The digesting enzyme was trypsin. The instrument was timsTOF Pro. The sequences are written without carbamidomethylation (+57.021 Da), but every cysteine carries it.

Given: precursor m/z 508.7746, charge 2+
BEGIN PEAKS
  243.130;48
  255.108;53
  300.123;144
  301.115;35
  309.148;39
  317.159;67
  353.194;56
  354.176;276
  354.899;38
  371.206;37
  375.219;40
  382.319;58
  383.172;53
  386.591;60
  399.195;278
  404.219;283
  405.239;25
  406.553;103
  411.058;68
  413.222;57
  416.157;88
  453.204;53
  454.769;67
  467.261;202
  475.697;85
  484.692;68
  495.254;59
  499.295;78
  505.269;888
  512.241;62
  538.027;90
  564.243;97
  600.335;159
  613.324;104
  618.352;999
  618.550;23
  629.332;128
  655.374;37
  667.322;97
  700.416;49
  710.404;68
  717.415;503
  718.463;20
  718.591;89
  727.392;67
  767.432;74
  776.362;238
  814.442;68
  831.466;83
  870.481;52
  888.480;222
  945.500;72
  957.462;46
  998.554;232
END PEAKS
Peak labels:
mz,ion
404.219,y4
505.269,y5 +T
618.352,y6 +L
717.415,y7 +V
831.466,y8 +N
888.480,y9 +G
945.500,y10 +G
300.123,b4
399.195,b5 +V
613.324,b7 +LT
600.335,y6-18
814.442,y8-17
870.481,y9-18
495.254,b6-17
Peptide call: AGGNVLTASAR, probability 0.99
PTMs: none | Formula: C41H73N15O15 | Calculated mass: 1015.5411 Da | Mass error: -6.3 ppm | Intensity explained: 55% | Stretches of unproven order: A8-R11